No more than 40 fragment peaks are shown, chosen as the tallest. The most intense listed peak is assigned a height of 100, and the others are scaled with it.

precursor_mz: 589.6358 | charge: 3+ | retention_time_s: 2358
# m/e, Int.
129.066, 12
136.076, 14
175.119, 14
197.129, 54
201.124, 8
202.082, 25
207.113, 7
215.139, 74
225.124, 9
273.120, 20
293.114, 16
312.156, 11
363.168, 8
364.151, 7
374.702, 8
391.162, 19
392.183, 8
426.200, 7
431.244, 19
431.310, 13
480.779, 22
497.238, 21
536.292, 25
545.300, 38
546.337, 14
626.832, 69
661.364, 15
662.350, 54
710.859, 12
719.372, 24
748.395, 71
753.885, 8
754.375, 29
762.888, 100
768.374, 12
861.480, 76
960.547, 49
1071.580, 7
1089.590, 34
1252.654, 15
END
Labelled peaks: 175.12 y1 +R | 431.31 y3 +KK | 546.34 y4 +D | 661.36 y5 +D | 748.40 y6 +S | 374.70 y6^2 | 861.48 y7 +L | 431.24 y7^2 | 960.55 y8 +V | 480.78 y8^2 | 1089.59 y9 +E | 545.30 y9^2 | 1252.65 y10 +Y | 626.83 y10^2 | 662.35 y11^2 +A | 719.37 y12^2 +N | 762.89 y13^2 +S | 1071.58 y9-18 | 536.29 y9-18^2 | 710.86 y12-17^2 | 753.89 y13-18^2 | 754.38 y13-17^2 | 225.12 b2-18 | 312.16 b3-18 | 426.20 b4-18 | 497.24 b5-18 | 215.14 a2 | 201.12 internal IS | 202.08 internal SN | 273.12 internal SNA | 293.11 internal YE | 364.15 internal AYE | 392.18 internal YEV | 136.08 imm(Y)
Peptide candidates: {"EISNAYEVLSDDKKR": 0.99}
Elemental formula: C75H123N21O28 | Precursor mass error: +0.5 ppm | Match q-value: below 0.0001 | Precursor neutral mass: 1765.886 Da

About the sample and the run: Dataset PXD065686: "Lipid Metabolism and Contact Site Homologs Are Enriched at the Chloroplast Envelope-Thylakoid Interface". The biological material was derived from Lathyrus oleraceus. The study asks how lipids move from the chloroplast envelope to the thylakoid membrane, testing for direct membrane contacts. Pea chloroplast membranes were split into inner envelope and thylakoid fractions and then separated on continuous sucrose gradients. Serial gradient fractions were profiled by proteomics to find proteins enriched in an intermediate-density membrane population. The sample: material: chloroplast membrane fraction; extract: sucrose gradient membrane fraction, in-gel tryptic digest. Digestion: trypsin. Instrument | Orbitrap Eclipse.